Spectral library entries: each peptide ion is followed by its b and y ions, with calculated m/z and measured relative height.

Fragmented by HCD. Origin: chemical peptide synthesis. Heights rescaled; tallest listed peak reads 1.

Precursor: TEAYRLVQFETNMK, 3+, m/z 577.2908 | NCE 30
(147.113 0.14) "y1"; (231.098 0.27) "b2"; (278.153 0.07) "y2"; (302.135 0.02) "b3"; (367.695 0.01) "b6(2+)"
(385.181 0.02) "y6(2+)"; (392.196 0.05) "y3"; (493.244 0.09) "y4"; (554.793 0.03) "b9(2+)"; (621.299 0.03) "b5"
(622.286 0.09) "y5"; (633.337 0.04) "y10(2+)"; (714.869 0.19) "y11(2+)"; (734.383 0.06) "b6"; (750.387 1.00) "y12(2+)"
(769.355 0.14) "y6"; (814.909 0.17) "y13(2+)"; (833.452 0.05) "b7"; (897.413 0.06) "y7"; (996.482 0.02) "y8"
(1108.579 0.02) "b9"; (1109.566 0.03) "y9"

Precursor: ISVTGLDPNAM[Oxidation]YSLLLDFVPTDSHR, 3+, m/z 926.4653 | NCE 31
(175.119 0.06) "y1"; (201.123 0.13) "b2"; (300.192 0.02) "b3"; (312.178 0.02) "y2"; (356.672 0.10) "y6(2+)"
(399.210 0.16) "y3"; (401.239 0.06) "b4"; (406.206 0.01) "y7(2+)"; (458.261 0.03) "b5"; (514.237 0.03) "y4"
(571.345 0.07) "b6"; (615.284 0.04) "y5"; (686.372 0.09) "b7"; (712.337 1.00) "y6"; (811.406 0.16) "y7"
(897.468 0.01) "b9"; (958.474 0.22) "y8"; (968.505 0.03) "b10"; (1046.512 0.15) "y18(2+)"; (1073.501 0.31) "y9"
(1104.026 0.04) "y19(2+)"; (1115.540 0.04) "b11"; (1186.585 0.24) "y10"; (1189.078 0.03) "y21(2+)"; (1239.602 0.03) "y22(2+)"
(1278.604 0.02) "b12"; (1299.669 0.12) "y11"; (1365.635 0.02) "b13"; (1412.753 0.04) "y12"; (1478.720 0.02) "b14"
(1499.785 0.05) "y13"; (1662.849 0.03) "y14"

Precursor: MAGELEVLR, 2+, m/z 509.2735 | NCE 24
(175.119 0.04) "y1"; (203.085 0.43) "b2"; (260.106 0.07) "b3"; (288.203 0.05) "y2"; (387.271 0.07) "y3"
(389.149 0.12) "b4"; (408.235 0.01) "y7(2+)"; (443.753 0.04) "y8(2+)"; (502.233 0.03) "b5"; (516.314 0.22) "y4"
(629.398 0.34) "y5"; (631.276 0.01) "b6"; (730.344 0.01) "b7"; (758.441 0.08) "y6"; (815.462 1.00) "y7"
(886.499 0.45) "y8"

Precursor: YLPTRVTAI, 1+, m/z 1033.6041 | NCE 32
(277.155 0.21) "b2"; (403.255 0.05) "y4"; (559.356 0.19) "y5"; (631.356 1.00) "b5"; (730.425 0.20) "b6"
(757.457 0.67) "y7"; (831.472 0.23) "b7"; (870.541 0.10) "y8"; (902.509 0.56) "b8"

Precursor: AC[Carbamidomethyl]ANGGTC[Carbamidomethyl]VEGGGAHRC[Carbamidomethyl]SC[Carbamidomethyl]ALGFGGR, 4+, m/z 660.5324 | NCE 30
(175.119 0.03) "y1"; (232.075 0.54) "b2"; (289.162 0.02) "y3"; (303.112 0.12) "b3"; (417.155 0.05) "b4"
(436.230 0.01) "y4"; (474.177 0.01) "b5"; (493.252 0.13) "y5"; (519.221 0.05) "b16(3+)"; (540.581 0.10) "y16(3+)"
(583.595 0.06) "y17(3+)"; (606.336 0.06) "y6"; (616.618 0.06) "y18(3+)"; (620.787 0.09) "y11(2+)"; (632.246 0.01) "b7"
(669.961 0.10) "y19(3+)"; (677.373 0.03) "y7"; (689.317 0.11) "y12(2+)"; (703.644 0.09) "y20(3+)"; (722.651 0.14) "y21(3+)"
(724.835 0.03) "y13(2+)"; (741.658 0.35) "y22(3+)"; (753.346 0.12) "y14(2+)"; (779.672 0.25) "y23(3+)"; (781.857 0.21) "y15(2+)"
(803.352 0.38) "y24(3+)"; (810.368 0.99) "y16(2+)"; (837.404 0.03) "y8"; (874.889 1.00) "y17(2+)"; (924.436 0.40) "y9"
(1004.438 0.28) "y19(2+)"; (1054.962 0.06) "y20(2+)"; (1083.473 0.05) "y21(2+)"; (1084.466 0.06) "y10"; (1111.984 0.12) "y22(2+)"

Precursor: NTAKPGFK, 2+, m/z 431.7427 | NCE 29
(147.113 0.23) "y1"; (216.098 0.27) "b2"; (287.135 0.05) "b3"; (288.679 0.02) "y5(2+)"; (294.181 0.06) "y2"
(324.197 0.04) "y6(2+)"; (351.203 0.06) "y3"; (374.721 0.32) "y7(2+)"; (448.255 1.00) "y4"; (569.304 0.01) "b6"
(576.350 0.21) "y5"; (647.388 0.73) "y6"; (716.373 0.03) "b7"; (748.435 0.16) "y7"

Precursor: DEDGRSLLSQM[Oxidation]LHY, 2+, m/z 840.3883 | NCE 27
(319.140 0.86) "y2"; (432.224 0.14) "y3"; (551.262 0.03) "b10(2+)"; (573.226 0.03) "b5"; (579.260 0.07) "y4"
(624.780 0.21) "b11(2+)"; (660.840 0.48) "y11(2+)"; (681.322 0.03) "b12(2+)"; (718.354 0.31) "y12(2+)"; (749.851 1.00) "b13(2+)"
(773.342 0.14) "b7"; (782.875 0.34) "y13(2+)"; (794.350 0.14) "y6"; (886.427 0.24) "b8"; (907.434 0.07) "y7"
(973.458 0.07) "b9"; (1101.517 0.10) "b10"; (1248.552 0.10) "b11"; (1361.637 0.21) "b12"

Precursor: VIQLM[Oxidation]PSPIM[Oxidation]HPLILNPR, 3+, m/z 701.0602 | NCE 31
(175.119 0.04) "y1"; (213.160 0.18) "b2"; (272.172 0.07) "y2"; (341.218 0.40) "b3"; (386.215 0.05) "y3"
(411.763 0.07) "y7(2+)"; (454.302 0.12) "b4"; (480.293 0.02) "y8(2+)"; (499.299 0.07) "y4"; (553.811 0.07) "y9(2+)"
(601.338 0.06) "b5"; (612.383 0.08) "y5"; (658.879 0.46) "y11(2+)"; (702.395 0.14) "y12(2+)"; (725.467 0.05) "y6"
(750.921 1.00) "y13(2+)"; (822.520 0.57) "y7"; (824.439 0.15) "y14(2+)"; (880.981 0.06) "y15(2+)"; (959.578 0.18) "y8"
(1106.614 0.07) "y9"; (1219.698 0.03) "y10"; (1316.751 0.04) "y11"; (1500.836 0.04) "y13"

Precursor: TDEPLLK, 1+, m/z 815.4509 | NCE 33
(147.113 0.09) "y1"; (217.082 0.30) "b2"; (260.197 0.41) "y2"; (346.124 0.32) "b3"; (373.281 0.09) "y3"
(443.177 0.43) "b4"; (470.334 1.00) "y4"; (556.261 0.35) "b5"; (599.376 0.24) "y5"; (669.345 0.10) "b6"
(714.403 0.03) "y6"

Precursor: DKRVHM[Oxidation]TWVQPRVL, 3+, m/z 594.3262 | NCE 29
(132.102 0.60) "y1"; (244.129 0.10) "b2"; (318.682 0.20) "b5(2+)"; (392.200 0.30) "b6(2+)"; (442.724 0.20) "b7(2+)"
(484.324 0.70) "y4"; (535.764 0.40) "b8(2+)"; (585.298 1.00) "b9(2+)"; (612.383 0.70) "y5"; (636.358 0.20) "b5"
(649.327 0.30) "b10(2+)"; (711.451 1.00) "y6"; (769.425 0.10) "y12(2+)"; (897.531 0.40) "y7"; (998.578 0.20) "y8"

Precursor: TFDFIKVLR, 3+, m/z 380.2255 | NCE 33
(175.119 0.30) "y1"; (258.187 0.05) "y4(2+)"; (288.203 0.14) "y2"; (314.729 0.08) "y5(2+)"; (364.150 0.09) "b3"
(387.271 0.50) "y3"; (388.263 0.20) "y6(2+)"; (445.777 0.22) "y7(2+)"; (515.366 1.00) "y4"; (519.311 0.07) "y8(2+)"
(628.450 0.52) "y5"; (775.519 0.24) "y6"; (890.546 0.18) "y7"

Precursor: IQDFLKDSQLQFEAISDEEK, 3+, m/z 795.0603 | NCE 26
(147.113 0.10) "y1"; (242.150 0.65) "b2"; (276.155 0.03) "y2"; (357.177 0.20) "b3"; (504.245 0.12) "b4"
(520.225 0.12) "y4"; (534.248 0.10) "y9(2+)"; (538.275 0.14) "b9(2+)"; (594.817 0.17) "b10(2+)"; (598.278 0.11) "y10(2+)"
(607.257 0.50) "y5"; (617.329 0.18) "b5"; (654.820 0.04) "y11(2+)"; (658.846 0.32) "b11(2+)"; (720.341 0.42) "y6"
(732.380 0.18) "b12(2+)"; (745.424 0.04) "b6"; (791.378 0.64) "y7"; (796.901 0.11) "b13(2+)"; (832.420 0.04) "b14(2+)"
(883.926 0.04) "y15(2+)"; (920.421 0.60) "y8"; (932.478 0.05) "b16(2+)"; (940.468 0.09) "y16(2+)"; (947.483 0.12) "b8"
(1014.002 0.14) "y17(2+)"; (1067.489 1.00) "y9"; (1071.516 0.80) "y18(2+)"; (1075.542 0.38) "b9"; (1135.545 0.12) "y19(2+)"
(1188.626 0.22) "b10"; (1195.548 0.31) "y10"; (1308.632 0.09) "y11"; (1316.684 0.12) "b11"

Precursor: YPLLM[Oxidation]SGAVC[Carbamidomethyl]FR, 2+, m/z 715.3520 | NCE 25
(261.123 0.27) "b2"; (374.207 0.27) "b3"; (482.218 0.09) "y3"; (487.292 0.18) "b4"; (633.820 1.00) "y11(2+)"
(634.327 0.45) "b5"; (709.345 0.18) "y6"; (796.377 0.36) "y7"; (943.412 0.45) "y8"; (1056.496 0.27) "y9"
(1169.581 0.27) "y10"